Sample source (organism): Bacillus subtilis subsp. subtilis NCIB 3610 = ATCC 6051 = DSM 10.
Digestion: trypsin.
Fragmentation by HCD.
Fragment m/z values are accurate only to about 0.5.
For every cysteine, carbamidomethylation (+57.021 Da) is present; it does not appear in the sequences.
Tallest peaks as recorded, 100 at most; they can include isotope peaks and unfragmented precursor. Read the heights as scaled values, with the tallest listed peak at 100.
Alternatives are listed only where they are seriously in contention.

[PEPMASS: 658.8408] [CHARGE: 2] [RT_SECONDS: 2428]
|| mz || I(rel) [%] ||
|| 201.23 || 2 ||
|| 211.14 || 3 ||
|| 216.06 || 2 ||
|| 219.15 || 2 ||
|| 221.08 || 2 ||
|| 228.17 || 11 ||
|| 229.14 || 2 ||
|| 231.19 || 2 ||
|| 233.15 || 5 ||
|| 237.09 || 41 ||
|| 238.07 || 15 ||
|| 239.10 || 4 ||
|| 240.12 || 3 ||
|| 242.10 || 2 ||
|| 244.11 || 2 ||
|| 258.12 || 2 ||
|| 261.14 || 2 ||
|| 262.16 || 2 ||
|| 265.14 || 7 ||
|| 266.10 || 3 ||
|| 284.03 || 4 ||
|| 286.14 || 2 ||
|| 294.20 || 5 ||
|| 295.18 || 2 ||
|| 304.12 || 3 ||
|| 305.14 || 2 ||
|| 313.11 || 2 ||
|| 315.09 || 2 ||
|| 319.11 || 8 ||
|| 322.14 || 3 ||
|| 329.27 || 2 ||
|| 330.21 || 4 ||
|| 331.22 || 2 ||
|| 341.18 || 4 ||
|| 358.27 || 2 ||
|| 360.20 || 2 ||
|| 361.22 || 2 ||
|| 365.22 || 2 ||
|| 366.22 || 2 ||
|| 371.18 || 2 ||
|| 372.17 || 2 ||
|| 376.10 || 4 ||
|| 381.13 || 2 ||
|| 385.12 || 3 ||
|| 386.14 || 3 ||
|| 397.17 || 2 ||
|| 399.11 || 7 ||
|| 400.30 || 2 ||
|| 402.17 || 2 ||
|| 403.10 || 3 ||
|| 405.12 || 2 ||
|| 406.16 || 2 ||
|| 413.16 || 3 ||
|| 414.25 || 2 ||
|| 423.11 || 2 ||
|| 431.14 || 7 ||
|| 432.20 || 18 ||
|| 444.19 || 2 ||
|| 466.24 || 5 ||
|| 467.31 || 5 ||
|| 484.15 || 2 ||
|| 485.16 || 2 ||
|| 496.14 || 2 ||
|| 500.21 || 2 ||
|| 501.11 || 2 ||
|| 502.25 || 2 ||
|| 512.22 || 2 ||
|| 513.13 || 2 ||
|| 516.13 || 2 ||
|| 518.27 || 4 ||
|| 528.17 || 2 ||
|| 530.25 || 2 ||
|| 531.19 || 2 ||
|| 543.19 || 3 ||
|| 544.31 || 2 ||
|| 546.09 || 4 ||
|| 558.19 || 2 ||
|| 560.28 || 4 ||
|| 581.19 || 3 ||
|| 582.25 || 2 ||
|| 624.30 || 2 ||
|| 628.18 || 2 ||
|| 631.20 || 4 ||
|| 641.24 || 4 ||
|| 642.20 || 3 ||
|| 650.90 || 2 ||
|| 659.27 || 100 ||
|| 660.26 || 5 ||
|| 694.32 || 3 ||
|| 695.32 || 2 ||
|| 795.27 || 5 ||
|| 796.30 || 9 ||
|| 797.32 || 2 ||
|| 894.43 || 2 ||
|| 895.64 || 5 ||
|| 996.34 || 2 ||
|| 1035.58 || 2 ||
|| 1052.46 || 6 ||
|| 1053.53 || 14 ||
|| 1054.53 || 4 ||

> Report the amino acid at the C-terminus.
Lysine [K].

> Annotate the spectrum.
| m/z | ion |
|---|---|
| 294.20 | y2 +FK |
| 365.22 | y3 +A |
| 466.24 | y4 +T |
| 581.19 | y5 +D |
| 694.32 | y6 +L |
| 795.27 | y7 +T |
| 894.43 | y8 +V |
| 1052.46 | y10 +GT |
| 265.14 | b2 +TY |
| 322.14 | b3 +G |
| 423.11 | b4 +T |
| 304.12 | b3-H2O |
| 405.12 | b4-H2O |
| 237.09 | a2 |

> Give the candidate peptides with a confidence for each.
TYGTVTLDTAFK - firm

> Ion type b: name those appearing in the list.
b2, b3 and b4.